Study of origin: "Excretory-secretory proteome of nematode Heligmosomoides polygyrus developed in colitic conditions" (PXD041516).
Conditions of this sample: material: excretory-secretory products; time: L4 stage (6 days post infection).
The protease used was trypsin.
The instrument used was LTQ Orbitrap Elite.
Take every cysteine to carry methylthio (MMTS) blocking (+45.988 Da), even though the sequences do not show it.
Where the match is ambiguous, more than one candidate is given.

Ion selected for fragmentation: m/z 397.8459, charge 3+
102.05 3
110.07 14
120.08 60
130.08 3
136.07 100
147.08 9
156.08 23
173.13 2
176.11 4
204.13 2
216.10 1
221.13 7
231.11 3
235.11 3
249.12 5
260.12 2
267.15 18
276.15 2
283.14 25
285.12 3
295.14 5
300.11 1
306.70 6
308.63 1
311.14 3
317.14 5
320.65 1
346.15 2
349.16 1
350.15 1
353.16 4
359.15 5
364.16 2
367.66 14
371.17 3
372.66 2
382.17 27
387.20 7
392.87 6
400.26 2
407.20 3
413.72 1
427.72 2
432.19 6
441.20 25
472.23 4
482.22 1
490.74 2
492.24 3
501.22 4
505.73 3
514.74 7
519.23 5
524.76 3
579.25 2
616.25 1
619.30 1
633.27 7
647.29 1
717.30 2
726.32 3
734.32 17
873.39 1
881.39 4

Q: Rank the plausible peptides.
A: YFFTNHPEH
ID confidence: 0.99

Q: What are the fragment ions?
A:
* 102.05 = E immonium
* 110.07 = H immonium
* 120.08 = F immonium
* 136.07 = Y immonium
* 156.08 = y1
* 216.10 = int TN
* 260.12 = y4^2+
* 283.14 = a2
* 285.12 = y2
* 308.63 = y5-17^2+
* 311.14 = b2
* 317.14 = y5^2+
* 349.16 = int NHP
* 353.16 = int TNH
* 359.15 = y6-17^2+
* 364.16 = y3-18
* 367.66 = y6^2+
* 382.17 = y3
* 432.19 = y7-18^2+
* 441.20 = y7^2+
* 501.22 = y4-18
* 505.73 = y8-18^2+
* 514.74 = y8^2+
* 519.23 = y4
* 616.25 = y5-17
* 633.27 = y5
* 717.30 = y6-17
* 734.32 = y6
* 881.39 = y7

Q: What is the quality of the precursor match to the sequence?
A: Theoretical m/z = 397.8454, thus error = +1.1 ppm.

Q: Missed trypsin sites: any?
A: No, none.

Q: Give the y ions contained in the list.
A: y1, y2, y3, y4, y5, y6, y7 and y8.